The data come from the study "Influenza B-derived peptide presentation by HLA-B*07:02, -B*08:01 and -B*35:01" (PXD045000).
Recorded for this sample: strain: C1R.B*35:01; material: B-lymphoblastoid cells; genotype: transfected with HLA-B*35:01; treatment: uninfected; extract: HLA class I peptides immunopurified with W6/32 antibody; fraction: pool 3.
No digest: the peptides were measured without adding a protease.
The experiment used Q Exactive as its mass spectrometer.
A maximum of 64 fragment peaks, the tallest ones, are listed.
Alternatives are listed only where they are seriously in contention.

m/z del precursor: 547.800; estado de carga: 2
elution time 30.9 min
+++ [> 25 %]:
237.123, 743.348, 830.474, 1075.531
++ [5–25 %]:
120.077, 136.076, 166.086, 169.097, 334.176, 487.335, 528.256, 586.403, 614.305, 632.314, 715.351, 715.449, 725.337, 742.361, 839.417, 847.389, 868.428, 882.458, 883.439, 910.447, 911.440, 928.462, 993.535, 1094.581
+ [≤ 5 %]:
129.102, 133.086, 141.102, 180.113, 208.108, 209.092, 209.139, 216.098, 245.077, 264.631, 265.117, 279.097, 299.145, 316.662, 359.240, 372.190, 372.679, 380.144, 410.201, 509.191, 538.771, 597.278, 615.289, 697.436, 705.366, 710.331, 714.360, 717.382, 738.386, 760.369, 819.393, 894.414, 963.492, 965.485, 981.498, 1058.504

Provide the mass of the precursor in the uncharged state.
Evaluating 2 × (m/z − 1.00728) gives 1093.585 Da.

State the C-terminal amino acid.
L/I (leucine or isoleucine).

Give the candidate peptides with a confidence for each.
TYDEVKARL, 0.99

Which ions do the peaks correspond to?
[(136.076, "imm. Y"), (237.123, "a2"), (265.117, "b2"), (359.240, "y3"), (380.144, "b3"), (487.335, "y4"), (509.191, "b4"), (586.403, "y5"), (697.436, "y6-H2O"), (715.449, "y6"), (830.474, "y7"), (963.492, "b8"), (993.535, "y8"), (1094.581, "precursor")]
Likely also present: QPYRSQPAF (2+, m/z 547.28): y1 166.086, y3 334.176, b5 632.314, y6 705.366, b6 760.369, y7 868.428, b8 928.462, y8 965.485